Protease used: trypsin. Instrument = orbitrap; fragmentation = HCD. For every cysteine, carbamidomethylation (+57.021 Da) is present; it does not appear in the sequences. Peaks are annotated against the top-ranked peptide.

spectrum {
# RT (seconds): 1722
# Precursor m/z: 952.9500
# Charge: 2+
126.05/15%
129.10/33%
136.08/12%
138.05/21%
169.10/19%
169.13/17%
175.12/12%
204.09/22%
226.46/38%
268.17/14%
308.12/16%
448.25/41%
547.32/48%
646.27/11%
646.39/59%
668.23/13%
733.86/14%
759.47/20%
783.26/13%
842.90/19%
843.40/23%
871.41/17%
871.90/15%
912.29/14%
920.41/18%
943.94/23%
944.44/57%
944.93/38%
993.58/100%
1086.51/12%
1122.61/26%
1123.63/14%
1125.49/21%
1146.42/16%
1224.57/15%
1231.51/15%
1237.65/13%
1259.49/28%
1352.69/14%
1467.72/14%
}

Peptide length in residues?
Residue count: 17.

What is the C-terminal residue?
Arginine [R].

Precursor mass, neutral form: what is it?
1903.885 Da; that is (m/z − 1.00728) times 2.

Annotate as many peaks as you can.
[(175.12, "y1 +R"), (448.25, "y4 +ATT"), (547.32, "y5 +V"), (646.39, "y6 +V"), (759.47, "y7 +I"), (993.58, "y9 +PH"), (1122.61, "y10 +E"), (1237.65, "y11 +D"), (1352.69, "y12 +D"), (733.86, "y13^2+ +N"), (842.90, "y15^2+ +SM"), (871.41, "y16^2+ +G"), (308.12, "b3 +YGS"), (668.23, "b6 +MND"), (783.26, "b7 +D"), (912.29, "b8 +E"), (1146.42, "b10 +PH"), (1259.49, "b11 +I"), (943.94, "parent-18^2+"), (944.44, "parent-17^2+"), (136.08, "imm(Y)"), (843.40, "y15^2+ isotope")]

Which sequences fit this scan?
  YGSMNDDEPHIVVATTR (prob. 0.90)